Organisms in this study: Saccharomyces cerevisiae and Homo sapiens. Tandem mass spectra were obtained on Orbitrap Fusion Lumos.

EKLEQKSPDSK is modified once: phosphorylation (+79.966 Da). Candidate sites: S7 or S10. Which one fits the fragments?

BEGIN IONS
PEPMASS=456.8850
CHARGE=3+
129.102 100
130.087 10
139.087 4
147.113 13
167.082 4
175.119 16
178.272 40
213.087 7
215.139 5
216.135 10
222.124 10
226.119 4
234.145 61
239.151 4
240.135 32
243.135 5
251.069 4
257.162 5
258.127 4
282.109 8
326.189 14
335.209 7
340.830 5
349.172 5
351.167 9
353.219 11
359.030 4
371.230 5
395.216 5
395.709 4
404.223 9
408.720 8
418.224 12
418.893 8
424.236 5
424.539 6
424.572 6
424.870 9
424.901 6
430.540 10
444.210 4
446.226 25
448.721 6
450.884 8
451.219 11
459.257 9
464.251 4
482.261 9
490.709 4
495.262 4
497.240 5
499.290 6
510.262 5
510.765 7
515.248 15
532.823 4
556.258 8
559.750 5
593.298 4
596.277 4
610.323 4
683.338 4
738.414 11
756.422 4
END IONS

With the modification on S7 there is a fit to y2 at 234.145, y3 at 349.172 and y4 at 446.226; with it on S10 there is not. Result: site S7, EKLEQKS[Phospho]PDSK.

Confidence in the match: high, 99%
Identified fragments:
| m/z | ion |
|---|---|
| 129.102 | y1-H2O |
| 130.087 | y1-NH3 |
| 147.113 | y1 |
| 216.135 | y2-H2O |
| 234.145 | y2 |
| 240.135 | b2-H2O |
| 258.127 | y5-H3PO4++ |
| 349.172 | y3 |
| 353.219 | b3-H2O |
| 371.230 | b3 |
| 446.226 | y4 |
| 450.884 | prec-H2O+++ |
| 451.219 | prec-H2O+++ isotope |
| 482.261 | b4-H2O |
| 490.709 | y8-H2O++ |
| 499.290 | KLEQ internal |
| 515.248 | y5-H3PO4 |
| 556.258 | y9++ |
| 610.323 | b5-H2O |
| 738.414 | b6-H2O |
| 756.422 | b6 |